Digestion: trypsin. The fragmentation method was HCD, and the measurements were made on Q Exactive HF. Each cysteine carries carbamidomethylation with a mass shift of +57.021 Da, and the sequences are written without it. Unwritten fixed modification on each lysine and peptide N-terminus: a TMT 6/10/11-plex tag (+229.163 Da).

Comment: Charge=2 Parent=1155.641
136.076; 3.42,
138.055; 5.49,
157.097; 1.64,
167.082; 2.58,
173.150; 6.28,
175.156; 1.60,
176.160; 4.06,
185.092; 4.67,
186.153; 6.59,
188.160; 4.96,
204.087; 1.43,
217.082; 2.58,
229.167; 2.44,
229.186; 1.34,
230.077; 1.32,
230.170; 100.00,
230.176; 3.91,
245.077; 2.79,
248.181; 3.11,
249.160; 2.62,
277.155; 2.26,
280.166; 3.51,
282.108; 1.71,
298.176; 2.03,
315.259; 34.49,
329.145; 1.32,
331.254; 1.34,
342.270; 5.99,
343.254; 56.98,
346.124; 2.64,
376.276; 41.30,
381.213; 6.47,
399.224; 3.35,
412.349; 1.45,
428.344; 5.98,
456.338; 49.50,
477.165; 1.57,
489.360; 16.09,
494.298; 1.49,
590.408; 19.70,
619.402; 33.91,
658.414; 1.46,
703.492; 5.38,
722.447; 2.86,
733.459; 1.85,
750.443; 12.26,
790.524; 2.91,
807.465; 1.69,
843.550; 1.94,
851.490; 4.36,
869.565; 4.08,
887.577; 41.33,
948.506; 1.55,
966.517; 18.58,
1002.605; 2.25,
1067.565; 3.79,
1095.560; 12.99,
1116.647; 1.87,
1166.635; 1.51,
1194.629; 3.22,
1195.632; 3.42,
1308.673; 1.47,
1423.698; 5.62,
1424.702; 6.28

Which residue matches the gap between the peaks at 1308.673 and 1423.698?
The distance between the peaks is 115.025, which fits the residue mass of aspartate (D), 115.027.

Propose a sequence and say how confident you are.
ILYMTDEVNDPSLTIK
Est. probability: 0.99

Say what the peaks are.
| m/z | ion |
|---|---|
| 230.170 | tag ion |
| 343.254 | b1+ |
| 456.338 | b2+ |
| 887.577 | y6+ |
| 376.276 | y1+ |
| 315.259 | a1+ |
| 619.402 | b3+ |
| 590.408 | y3+ |
| 966.517 | b6+ |
| 489.360 | y2+ |
| 1095.560 | b7+ |
| 750.443 | b4+ |
| 1424.702 | b10+ isotope |
| 428.344 | a2+ |
| 1423.698 | b10+ |
| 703.492 | y4+ |
| 185.092 | internal PS |
| 851.490 | b5+ |
| 869.565 | y6-H2O+ |
| 1067.565 | a7+ |
| 280.166 | internal PSL-H2O |
| 136.076 | Y immonium |
| 1195.632 | b8+ isotope |
| 399.224 | internal PSLT |
| 1194.629 | b8+ |
| 790.524 | y5+ |
| 722.447 | a4+ |
| 245.077 | internal DE |
| 346.124 | internal TDE |
| 249.160 | internal LY-CO |
| 217.082 | internal TD |
| 167.082 | internal PS-H2O |
| 277.155 | internal LY |
| 1002.605 | y7+ |
| 298.176 | internal PSL |
| 1116.647 | y8+ |
| 157.097 | internal PS-CO |
| 477.165 | internal MTDE |
| 948.506 | b6-H2O+ |
| 1166.635 | a8+ |
| 1308.673 | b9+ |
| 329.145 | internal VND |
| 230.077 | internal ND |

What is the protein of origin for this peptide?
Cytochrome c oxidase subunit 2 (MT-CO2, P00403), residues 83 to 98.

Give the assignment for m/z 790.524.
Peak m/z 790.524 -> y5+: the last 5 residues (SLTIK), charge 1+.

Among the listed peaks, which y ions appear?
y1, y2, y3, y4, y5, y6, y7 and y8.

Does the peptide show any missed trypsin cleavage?
None.